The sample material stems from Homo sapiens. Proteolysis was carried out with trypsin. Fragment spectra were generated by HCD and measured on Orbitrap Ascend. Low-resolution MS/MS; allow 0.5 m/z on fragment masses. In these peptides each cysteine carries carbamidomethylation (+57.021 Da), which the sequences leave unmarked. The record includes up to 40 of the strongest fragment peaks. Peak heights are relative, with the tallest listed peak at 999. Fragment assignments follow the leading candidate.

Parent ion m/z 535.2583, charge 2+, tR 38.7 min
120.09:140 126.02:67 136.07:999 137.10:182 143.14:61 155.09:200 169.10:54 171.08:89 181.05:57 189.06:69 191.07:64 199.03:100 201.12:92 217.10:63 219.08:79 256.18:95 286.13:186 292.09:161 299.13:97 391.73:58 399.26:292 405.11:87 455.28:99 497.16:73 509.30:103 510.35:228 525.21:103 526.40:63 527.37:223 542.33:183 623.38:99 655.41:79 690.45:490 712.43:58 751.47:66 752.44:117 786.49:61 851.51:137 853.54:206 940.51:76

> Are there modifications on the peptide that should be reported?
Yes, it carries a heavy SILAC label on K8.

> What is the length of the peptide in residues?
It contains 8 residues.

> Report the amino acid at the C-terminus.
Lysine (K).

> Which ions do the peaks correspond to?
155.09 y1 +K(+8.01), 286.13 y2 +M, 399.26 y3 +L, 527.37 y4 +Q, 690.45 y5 +Y, 853.54 y6 +Y, 940.51 y7 +S, 217.10 b2 +ES, 510.35 y4-NH3, 199.03 b2-H2O, 525.21 b4-H2O, 189.06 a2, 136.07 Imm-Y

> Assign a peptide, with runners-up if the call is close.
ESYYQLMK(+8.01)
Assignment confidence: 0.99

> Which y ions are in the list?
y1, y2, y3, y4, y5, y6 and y7.

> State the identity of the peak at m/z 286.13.
Peak m/z 286.13 -> y2: the last 2 residues (MK), charge 1+.

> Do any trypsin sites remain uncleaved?
None were missed.